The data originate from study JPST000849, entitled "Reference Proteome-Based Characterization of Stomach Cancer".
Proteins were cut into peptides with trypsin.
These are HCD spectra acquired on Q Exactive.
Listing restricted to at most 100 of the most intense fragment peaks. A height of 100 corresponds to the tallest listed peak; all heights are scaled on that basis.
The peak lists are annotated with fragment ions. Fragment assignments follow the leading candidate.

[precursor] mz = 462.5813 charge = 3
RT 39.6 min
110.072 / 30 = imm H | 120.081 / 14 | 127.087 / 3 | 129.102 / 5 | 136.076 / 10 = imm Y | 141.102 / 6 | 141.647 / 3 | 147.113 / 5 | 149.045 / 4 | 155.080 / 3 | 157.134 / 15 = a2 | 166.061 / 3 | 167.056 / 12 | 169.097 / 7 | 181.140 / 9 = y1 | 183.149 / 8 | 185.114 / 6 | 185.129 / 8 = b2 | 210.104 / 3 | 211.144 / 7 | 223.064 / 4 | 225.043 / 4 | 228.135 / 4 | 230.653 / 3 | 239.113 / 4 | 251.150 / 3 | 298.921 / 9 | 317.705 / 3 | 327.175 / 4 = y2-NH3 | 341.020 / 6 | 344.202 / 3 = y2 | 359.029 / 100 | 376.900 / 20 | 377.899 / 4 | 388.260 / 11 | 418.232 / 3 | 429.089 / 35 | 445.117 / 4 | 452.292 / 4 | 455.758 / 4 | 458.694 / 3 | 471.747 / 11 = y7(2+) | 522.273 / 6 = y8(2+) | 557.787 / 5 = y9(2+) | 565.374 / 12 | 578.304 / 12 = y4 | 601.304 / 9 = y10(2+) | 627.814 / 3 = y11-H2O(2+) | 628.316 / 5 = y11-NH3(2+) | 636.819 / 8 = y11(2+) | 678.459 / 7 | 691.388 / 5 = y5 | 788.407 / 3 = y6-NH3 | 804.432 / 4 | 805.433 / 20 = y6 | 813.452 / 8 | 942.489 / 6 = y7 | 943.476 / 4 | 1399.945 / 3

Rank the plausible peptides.
IASATHNIYAYR(+6)
ID confidence: 99%
Next best: none in contention

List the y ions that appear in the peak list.
y1, y2, y4, y5, y6, y7, y8, y9, y10 and y11.

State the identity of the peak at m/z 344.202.
m/z 344.202 = y2; the last 2 residues (YR), charge 1+.

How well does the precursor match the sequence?
Compared with the calculated m/z (462.5804), the error amounts to +1.9 ppm.

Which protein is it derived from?
Protein IMPACT (IMPACT, Q9P2X3), residues 212 to 223.